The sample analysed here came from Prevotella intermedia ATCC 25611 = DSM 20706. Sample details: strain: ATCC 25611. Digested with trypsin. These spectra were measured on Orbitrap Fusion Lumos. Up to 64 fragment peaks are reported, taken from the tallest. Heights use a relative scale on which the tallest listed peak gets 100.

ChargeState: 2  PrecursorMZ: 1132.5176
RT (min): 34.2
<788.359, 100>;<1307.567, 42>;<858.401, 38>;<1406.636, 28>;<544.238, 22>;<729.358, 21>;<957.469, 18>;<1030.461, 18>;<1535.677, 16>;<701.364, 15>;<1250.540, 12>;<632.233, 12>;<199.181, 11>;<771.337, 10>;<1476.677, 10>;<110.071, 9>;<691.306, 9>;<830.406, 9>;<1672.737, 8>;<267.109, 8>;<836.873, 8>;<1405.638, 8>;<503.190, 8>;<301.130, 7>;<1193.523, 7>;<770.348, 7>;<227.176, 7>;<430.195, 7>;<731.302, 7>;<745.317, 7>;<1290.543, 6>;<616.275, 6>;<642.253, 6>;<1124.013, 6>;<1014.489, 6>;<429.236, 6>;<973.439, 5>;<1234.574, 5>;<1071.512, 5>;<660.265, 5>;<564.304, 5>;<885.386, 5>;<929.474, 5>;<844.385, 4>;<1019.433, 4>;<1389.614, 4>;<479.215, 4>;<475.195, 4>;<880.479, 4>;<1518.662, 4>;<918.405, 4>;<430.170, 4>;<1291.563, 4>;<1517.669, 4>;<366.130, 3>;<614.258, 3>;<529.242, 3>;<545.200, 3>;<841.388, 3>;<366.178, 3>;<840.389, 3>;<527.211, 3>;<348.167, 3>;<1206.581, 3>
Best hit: LISDYHEVGGYGNAPFNN(-nh3)GEK
Assignment confidence: 70%
Other candidates: none in contention
Measured neutral mass: 2263.021 Da
Labelled peaks: 110.071 imm H, 199.181 a2, 227.176 b2, 267.109 int(HE), 301.130 int(YH), 348.167 int(HEV-H2O), 366.130 int(SDY), 366.178 int(HEV), 429.236 b4, 430.170 int(YHE), 430.195 y4, 479.215 int(ISDY), 503.190 int(SDYH), 527.211 y5-NH3, 529.242 int(YHEV), 544.238 y5, 545.200 int(DYHE), 642.253 int(PFNN(-nh3)GE), 691.306 y6, 701.364 a6, 729.358 b6, 770.348 y7-H2O, 771.337 y7-NH3, 788.359 y7, 830.406 a7, 836.873 y16^2, 840.389 b7-H2O, 841.388 y8-H2O, 858.401 b7, 918.405 y17^2, 929.474 a8, 957.469 b8, 973.439 y9, 1014.489 b9, 1019.433 y19^2, 1030.461 y10, 1071.512 b10, 1124.013 p-NH3^2, 1193.523 y11, 1206.581 a11, 1234.574 b11, 1250.540 y12, 1290.543 y13-NH3, 1307.567 y13, 1389.614 y14-NH3, 1405.638 b13, 1406.636 y14, 1476.677 b14, 1517.669 y15-H2O, 1518.662 y15-NH3, 1535.677 y15, 1672.737 y16